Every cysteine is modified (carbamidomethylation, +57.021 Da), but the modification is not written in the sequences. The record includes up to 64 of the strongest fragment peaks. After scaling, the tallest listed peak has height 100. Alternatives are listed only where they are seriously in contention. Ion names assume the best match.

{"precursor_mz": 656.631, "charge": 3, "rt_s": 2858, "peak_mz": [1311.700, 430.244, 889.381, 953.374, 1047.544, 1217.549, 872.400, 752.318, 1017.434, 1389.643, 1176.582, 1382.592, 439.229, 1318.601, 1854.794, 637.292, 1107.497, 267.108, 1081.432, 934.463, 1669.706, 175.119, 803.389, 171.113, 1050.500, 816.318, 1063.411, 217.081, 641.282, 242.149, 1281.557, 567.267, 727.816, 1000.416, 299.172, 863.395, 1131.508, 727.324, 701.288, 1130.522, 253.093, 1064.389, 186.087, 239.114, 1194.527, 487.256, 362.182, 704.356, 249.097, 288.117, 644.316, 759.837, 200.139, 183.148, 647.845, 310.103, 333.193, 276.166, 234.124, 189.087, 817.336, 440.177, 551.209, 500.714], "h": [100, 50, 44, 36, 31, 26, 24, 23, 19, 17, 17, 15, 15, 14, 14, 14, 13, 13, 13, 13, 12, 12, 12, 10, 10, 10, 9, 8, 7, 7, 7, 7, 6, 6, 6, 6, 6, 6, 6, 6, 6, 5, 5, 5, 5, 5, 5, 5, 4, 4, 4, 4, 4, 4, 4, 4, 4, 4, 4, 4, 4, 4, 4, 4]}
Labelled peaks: b2 at 171.113; y1 at 175.119; internal SEA at 288.117; b3 at 299.172; y3 at 439.229; y5-CH4SO at 637.292; y10(2+) at 641.282; y5 at 701.288; y12(2+) at 727.324; y6-CH4SO at 752.318; y6 at 816.318; y7-CH4SO at 889.381; y7 at 953.374; y8-CH4SO at 1017.434; y8-H2O at 1063.411; y8-NH3 at 1064.389; y8 at 1081.432; y9-CH4SO at 1130.522; y9 at 1194.527; y10-CH4SO at 1217.549; y10 at 1281.557; y11-CH4SO at 1318.601; y11 at 1382.592; y12-CH4SO at 1389.643; y14 at 1669.706; y16 at 1854.794
Ranked matches:
1. LGQSEATSLQHDM(ox)DTYR (confidence 0.99)
Modified residues: oxidation on M13; Molecular formula: C80H126N24O32S; Share of listed intensity explained: 46%; Bonds covered: 13 of 16; Measured neutral mass: 1966.871 Da; Order not fixed by the main ion series: S4-E5, M13-D14, T15-Y16

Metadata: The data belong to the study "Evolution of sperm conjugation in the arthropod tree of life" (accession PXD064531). Digestion enzyme: trypsin. Note that the instrument was Orbitrap Fusion Lumos.